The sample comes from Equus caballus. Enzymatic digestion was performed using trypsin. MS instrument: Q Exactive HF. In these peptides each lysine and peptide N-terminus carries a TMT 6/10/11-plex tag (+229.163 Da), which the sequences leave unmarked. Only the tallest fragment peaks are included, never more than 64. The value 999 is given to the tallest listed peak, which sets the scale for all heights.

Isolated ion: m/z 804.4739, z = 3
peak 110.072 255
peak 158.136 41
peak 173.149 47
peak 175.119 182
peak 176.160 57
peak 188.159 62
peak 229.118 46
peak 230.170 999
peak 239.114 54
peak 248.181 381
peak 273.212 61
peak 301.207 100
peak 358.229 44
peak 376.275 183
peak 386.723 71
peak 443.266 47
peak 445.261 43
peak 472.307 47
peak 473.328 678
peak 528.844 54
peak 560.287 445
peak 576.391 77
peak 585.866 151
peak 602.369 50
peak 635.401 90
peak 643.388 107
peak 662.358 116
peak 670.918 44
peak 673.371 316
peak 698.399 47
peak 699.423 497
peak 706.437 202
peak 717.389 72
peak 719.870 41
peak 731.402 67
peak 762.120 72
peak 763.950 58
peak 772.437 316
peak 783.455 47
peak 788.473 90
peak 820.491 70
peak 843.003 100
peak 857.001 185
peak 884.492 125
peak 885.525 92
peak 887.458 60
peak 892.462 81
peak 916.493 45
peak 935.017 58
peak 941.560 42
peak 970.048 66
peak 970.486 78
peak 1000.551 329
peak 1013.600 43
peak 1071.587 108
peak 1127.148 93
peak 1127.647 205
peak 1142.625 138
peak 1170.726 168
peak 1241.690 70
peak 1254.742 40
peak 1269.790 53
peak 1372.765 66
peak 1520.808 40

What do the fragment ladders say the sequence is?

The neutral mass is 2410.400 Da for the 3+ precursor at m/z 804.4739.

Here is the y series, read from the C-terminus and starting from water plus a proton (19.018):
y1 376.275: +357.257 = K(+229.16)
y2 473.328: +97.053 = P
y3 602.369: +129.041 = E
y4 699.423: +97.054 = P
y? 1170.726: +471.303 = maybe K(+229.16) + N; order not shown
y? 1269.790: +99.064 = V
MH+ exceeds the last y ion by 1141.62, corresponding to unidentified residues

The b ions, taken from the N-terminus, build up from a proton (1.007):
b1 301.207: +300.200 = A with the terminal +229.16
b2 358.229: +57.022 = G
b3 445.261: +87.032 = S
b4 560.287: +115.026 = D
b5 673.371: +113.084 = L/I
b6 772.437: +99.066 = V
b7 885.525: +113.088 = L/I
b8 1000.551: +115.026 = D
b9 1071.587: +71.036 = A
b10 1142.625: +71.038 = A
b11 1241.690: +99.065 = V

These steps get as far as AGSDLVLDAAV<gap 471.303>PEPK, leaving the gaps open. L = Leu or Ile.

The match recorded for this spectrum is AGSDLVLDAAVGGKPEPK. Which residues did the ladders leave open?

471.303: GGK[TMT6plex], 471.301 by calculation
Its calculated mass is 2410.404 Da, and the precursor gives 2410.400.

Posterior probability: 0.99
Ion assignments:
376.275 y1
473.328 y2
602.369 y3
699.423 y4
528.844 y5++
1170.726 y7
585.866 y7++
1269.790 y8
635.401 y8++
670.918 y9++
706.437 y10++
763.950 y11++
820.491 y12++
301.207 b1
358.229 b2
445.261 b3
560.287 b4
673.371 b5
772.437 b6
885.525 b7
1000.551 b8
1071.587 b9
1142.625 b10
1241.690 b11
857.001 b14++
970.048 b16++
273.212 a1
229.118 int(DL)
472.307 int(GGK)
230.170 tag ion